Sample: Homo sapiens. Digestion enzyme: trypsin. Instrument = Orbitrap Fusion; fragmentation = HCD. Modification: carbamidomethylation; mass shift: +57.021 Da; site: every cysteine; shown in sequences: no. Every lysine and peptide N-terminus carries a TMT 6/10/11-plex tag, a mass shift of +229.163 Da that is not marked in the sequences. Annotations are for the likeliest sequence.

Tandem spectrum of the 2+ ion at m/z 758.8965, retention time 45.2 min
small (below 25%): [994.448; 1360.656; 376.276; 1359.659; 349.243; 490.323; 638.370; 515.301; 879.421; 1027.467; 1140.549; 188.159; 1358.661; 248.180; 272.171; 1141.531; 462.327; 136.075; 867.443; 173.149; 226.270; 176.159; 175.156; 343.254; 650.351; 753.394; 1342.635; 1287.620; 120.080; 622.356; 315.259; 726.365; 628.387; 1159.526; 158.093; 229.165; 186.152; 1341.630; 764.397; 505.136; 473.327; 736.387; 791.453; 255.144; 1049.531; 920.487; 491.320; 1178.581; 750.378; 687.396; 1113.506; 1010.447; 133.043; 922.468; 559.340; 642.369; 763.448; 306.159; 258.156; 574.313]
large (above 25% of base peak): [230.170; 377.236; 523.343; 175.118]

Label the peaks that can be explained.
{"y1": 376.276, "y2": 523.343, "y3": 638.370, "y4": 753.394, "y5": 867.443, "y6": 1027.467, "y7": 1140.549, "b1": 377.236, "b2": 490.323, "b3": 650.351, "b4": 764.397, "b5": 879.421, "b6": 994.448, "b7": 1141.531, "y6-NH3": 1010.447, "a1": 349.243, "a2": 462.327, "a3": 622.356, "parent-NH3 2+": 750.378, "int(CNDD)": 505.136, "imm. F": 120.080, "imm. C(cam)": 133.043, "whole tag": 230.170}

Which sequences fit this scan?
FICNDDFK
Confidence in the match: 99%
Competing matches: n/a

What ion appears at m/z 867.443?
m/z 867.443 is identified as y5, representing the last 5 residues (NDDFK), charge 1+.

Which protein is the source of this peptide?
Cullin-4B (CUL4B, Q13620), residues 808 to 815.

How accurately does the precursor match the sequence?
Since the calculated m/z is 758.8971, the error works out to -0.9 ppm.

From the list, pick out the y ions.
y1, y2, y3, y4, y5, y6 and y7.